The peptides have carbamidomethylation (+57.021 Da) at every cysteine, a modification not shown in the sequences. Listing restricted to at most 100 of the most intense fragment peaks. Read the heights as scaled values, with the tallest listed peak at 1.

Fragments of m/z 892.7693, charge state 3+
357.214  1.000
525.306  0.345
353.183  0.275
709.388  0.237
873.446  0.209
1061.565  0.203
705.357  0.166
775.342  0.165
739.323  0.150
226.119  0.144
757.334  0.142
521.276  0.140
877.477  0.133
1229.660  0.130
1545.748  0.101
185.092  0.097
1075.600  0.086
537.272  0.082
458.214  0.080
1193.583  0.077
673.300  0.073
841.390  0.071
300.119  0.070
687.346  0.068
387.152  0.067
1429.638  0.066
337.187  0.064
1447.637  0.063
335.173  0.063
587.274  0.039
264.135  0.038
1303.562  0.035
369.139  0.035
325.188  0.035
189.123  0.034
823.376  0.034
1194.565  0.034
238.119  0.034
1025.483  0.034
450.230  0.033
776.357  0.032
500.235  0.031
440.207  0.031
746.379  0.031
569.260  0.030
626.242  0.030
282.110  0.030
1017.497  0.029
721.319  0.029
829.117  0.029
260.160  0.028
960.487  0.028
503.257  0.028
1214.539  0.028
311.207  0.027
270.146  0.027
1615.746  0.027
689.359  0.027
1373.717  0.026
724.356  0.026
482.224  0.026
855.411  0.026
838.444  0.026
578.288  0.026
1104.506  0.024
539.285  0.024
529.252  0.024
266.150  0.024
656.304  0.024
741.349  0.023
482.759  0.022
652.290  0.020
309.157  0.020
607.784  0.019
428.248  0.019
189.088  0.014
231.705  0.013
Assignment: STSPSDSLPCSLAGSPAPSPAPSPAPAGL (90%)
Mass error: +4.2 ppm | Share of listed intensity explained: 59% | Protein: Krueppel-like factor 16 (KLF16, Q9BXK1) | Residues: 224-252 | Neutral mass: 2675.286 Da
Interpreted peaks: 357.214 [y4] | 525.306 [y6] | 353.183 [internal SPAP] | 709.388 [y8] | 1061.565 [y12] | 775.342 [b8] | 226.119 [internal PAG] | 757.334 [b8-H2O] | 877.477 [y10] | 1229.660 [y14] | 185.092 [internal SP] | 300.119 [internal PSD] | 387.152 [internal SPSD] | 1429.638 [b15-H2O] | 337.187 [internal PAPA] | 1447.637 [b15] | 1303.562 [b13] | 189.123 [y2] | 500.235 [internal PSDSL] | 282.110 [internal PSD-H2O] | 260.160 [y3] | 1214.539 [b12-H2O] | 1615.746 [b17] | 1373.717 [y16] | 266.150 [internal PAP] | 428.248 [y5] | 189.088 [b2]

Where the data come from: Organism(s): Homo sapiens. Recorded for this sample: treatment: SP1 motif DNA; method: label-free; reduction/alkylation: DTT and iodoacetamide. The spectra were recorded with HCD fragmentation.